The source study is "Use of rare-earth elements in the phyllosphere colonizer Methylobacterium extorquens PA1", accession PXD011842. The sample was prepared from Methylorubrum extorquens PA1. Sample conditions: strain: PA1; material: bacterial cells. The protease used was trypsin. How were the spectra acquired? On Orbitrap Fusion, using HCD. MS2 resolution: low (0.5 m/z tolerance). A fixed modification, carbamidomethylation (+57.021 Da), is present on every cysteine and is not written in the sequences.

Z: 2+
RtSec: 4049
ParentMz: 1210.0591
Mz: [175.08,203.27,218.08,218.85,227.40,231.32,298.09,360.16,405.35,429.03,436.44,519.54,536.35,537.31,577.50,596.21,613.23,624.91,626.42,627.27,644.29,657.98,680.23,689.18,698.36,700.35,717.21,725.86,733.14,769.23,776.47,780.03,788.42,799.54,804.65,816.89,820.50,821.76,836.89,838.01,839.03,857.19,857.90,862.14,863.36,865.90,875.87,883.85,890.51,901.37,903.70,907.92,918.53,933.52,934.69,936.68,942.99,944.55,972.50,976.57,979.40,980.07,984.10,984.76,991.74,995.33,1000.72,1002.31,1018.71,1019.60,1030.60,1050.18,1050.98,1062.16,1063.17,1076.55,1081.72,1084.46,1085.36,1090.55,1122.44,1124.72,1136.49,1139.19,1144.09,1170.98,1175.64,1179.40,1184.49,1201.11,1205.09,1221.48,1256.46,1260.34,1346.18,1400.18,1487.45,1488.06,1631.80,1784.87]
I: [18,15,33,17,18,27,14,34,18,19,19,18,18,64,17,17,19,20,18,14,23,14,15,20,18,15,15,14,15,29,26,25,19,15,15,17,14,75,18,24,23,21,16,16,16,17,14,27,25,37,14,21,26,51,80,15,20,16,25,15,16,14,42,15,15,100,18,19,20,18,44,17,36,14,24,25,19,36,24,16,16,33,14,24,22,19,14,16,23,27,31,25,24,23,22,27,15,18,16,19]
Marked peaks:
y2 218.08
y5 537.31
y9 933.52
y15 1631.80
y18^2 995.33
y19^2 1030.60
b3 360.16
b7 788.42
b11 1256.46
precursor-H2O^2 1201.11
Sequence: MVEAPIFHCNGDDPEAVTFAAK (prob. 0.99)
Calculated mass: 2418.0984 Da
Error: +2.2 ppm
Backbone bonds with an ion: 7 of 21
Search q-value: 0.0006
Residues whose order the peaks leave open: M1-E3, P5-F7, H8-G11, P14-V17, T18-A20, A21-K22